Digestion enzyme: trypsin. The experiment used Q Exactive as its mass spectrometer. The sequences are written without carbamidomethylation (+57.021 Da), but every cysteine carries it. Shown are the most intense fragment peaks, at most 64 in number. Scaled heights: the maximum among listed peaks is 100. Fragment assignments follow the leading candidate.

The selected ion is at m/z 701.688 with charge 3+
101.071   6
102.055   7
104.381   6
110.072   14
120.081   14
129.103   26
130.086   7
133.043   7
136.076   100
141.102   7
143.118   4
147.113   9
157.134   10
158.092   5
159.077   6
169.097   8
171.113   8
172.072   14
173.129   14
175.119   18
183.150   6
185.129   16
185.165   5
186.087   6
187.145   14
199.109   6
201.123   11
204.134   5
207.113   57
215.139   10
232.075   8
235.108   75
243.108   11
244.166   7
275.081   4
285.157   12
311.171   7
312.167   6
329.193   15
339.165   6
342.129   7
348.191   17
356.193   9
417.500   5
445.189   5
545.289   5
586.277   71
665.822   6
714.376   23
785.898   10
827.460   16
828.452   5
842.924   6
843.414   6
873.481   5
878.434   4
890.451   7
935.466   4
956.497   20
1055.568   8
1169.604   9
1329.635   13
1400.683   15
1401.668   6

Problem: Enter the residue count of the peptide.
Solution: 19 residues.

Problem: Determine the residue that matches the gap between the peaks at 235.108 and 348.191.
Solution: A gap of 113.083 fits leucine or isoleucine (L/I), residue mass 113.084.

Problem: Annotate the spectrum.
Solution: 175.119 y(1), 329.193 y(3), 586.277 y(5), 714.376 y(6), 827.460 y(7), 956.497 y(8), 1055.568 y(9), 1169.604 y(10), 1329.635 y(11), 1400.683 y(12), 785.898 y(14)^2, 842.924 y(15)^2, 878.434 y(16)^2, 235.108 b(2), 348.191 b(3), 158.092 y(1)-NH3, 312.167 y(3)-NH3, 207.113 a(2), 143.118 internal-GI-CO, 157.134 internal-AL-CO, 171.113 internal-GI, 172.072 internal-NG, 185.129 internal-AL, 186.087 internal-AN, 232.075 internal-AC, 243.108 internal-ANG, 275.081 internal-CN, 285.157 internal-NGI, 356.193 internal-LANG, 445.189 internal-ACNV, 102.055 Imm-E, 133.043 Imm-C(cam), 136.076 Imm-Y

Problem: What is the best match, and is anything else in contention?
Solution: YALANGIACNVEIKPCPGR
Assignment confidence: confident, 99%